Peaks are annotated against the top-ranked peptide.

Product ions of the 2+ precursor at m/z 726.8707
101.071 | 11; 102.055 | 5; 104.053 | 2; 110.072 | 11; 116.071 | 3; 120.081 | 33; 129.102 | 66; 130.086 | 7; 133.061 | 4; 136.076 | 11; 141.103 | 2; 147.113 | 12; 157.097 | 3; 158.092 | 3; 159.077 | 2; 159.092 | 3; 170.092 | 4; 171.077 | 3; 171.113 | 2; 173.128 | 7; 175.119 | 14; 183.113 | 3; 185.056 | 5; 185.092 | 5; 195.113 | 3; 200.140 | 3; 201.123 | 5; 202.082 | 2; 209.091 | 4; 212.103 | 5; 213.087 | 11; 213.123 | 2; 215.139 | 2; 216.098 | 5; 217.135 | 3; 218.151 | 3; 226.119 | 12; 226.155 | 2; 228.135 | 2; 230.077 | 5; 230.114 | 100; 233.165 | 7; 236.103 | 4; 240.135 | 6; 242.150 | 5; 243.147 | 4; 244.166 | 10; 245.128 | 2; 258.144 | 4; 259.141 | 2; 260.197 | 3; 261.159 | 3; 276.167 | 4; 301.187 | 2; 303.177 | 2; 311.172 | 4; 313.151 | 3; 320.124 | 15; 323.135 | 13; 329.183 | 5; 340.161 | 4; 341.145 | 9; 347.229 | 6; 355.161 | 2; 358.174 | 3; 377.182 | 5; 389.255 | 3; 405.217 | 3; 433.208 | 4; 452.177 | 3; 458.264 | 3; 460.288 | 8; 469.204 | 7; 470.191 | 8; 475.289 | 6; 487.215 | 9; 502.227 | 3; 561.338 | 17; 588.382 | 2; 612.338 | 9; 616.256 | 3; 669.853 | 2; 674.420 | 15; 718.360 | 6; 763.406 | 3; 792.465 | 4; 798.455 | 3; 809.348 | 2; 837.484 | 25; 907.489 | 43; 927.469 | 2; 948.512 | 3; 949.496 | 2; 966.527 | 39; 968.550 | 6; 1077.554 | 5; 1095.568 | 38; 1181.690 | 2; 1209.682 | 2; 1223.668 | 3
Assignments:
175.119 y(1)
276.167 y(2)
389.255 y(3)
460.288 y(4)
561.338 y(5)
674.420 y(6)
837.484 y(7)
966.527 y(8)
1095.568 y(9)
1223.668 y(10)
612.338 y(10)^2
230.077 b(2)
358.174 b(3)
487.215 b(4)
616.256 b(5)
158.092 y(1)-NH3
259.141 y(2)-NH3
948.512 y(8)-H2O
949.496 y(8)-NH3
1077.554 y(9)-H2O
340.161 b(3)-H2O
341.145 b(3)-NH3
469.204 b(4)-H2O
470.191 b(4)-NH3
202.082 a(2)
718.360 parent-NH3^2
102.055 imm E
136.076 imm Y
Likeliest peptide: DNKEEYLTALTR
Posterior probability: 0.99
PTMs: none; Elemental formula: C62H101N17O23; Explained intensity: 32%; Backbone bonds with an ion: 10 of 11; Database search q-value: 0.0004; Observed mass: 1451.727 Da

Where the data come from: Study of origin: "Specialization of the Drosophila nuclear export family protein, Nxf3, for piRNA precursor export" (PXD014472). Origin (species): Drosophila melanogaster. Enzyme: trypsin. Fragmentation was carried out by HCD, with Q Exactive HF as the instrument.